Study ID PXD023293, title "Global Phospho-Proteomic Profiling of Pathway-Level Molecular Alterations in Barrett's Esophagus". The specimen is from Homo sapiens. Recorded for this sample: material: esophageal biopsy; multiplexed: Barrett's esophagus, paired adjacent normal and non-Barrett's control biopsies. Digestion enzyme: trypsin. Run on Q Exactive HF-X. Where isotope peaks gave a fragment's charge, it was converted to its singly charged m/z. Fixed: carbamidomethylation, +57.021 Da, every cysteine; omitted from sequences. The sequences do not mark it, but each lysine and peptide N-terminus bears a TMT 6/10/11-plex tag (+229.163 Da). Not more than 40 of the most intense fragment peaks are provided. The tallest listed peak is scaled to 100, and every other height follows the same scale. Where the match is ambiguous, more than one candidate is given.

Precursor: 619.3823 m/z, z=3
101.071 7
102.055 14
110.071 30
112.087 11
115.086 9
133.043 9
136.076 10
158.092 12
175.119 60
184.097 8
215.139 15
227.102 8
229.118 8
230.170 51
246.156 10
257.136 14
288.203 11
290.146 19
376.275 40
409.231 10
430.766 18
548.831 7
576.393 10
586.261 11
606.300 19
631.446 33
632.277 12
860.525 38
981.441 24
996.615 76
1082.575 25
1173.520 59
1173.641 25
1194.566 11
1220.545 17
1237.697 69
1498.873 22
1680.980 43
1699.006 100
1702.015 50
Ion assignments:
y1+ 376.275
y3+ 631.446
y6+ 996.615
b4+ 860.525
b4++ 430.766
b6++ 548.831
imm E 102.055
imm H 110.071
imm R-NH3 112.087
cleaved tag 230.170
Top candidate: KASDVHEVRK - 0.90
Modifications: only the fixed ones
Molecular formula: C73[13C]12H145N20[15N]3O22
Precursor error: +0.1 ppm
Intensity explained: 31%
Protein match: Pyruvate kinase PKM (PKM, P14618)
Measured neutral mass: 1855.125 Da
Order not shown by the fragments: K1-D4, V5-H6, V8-R9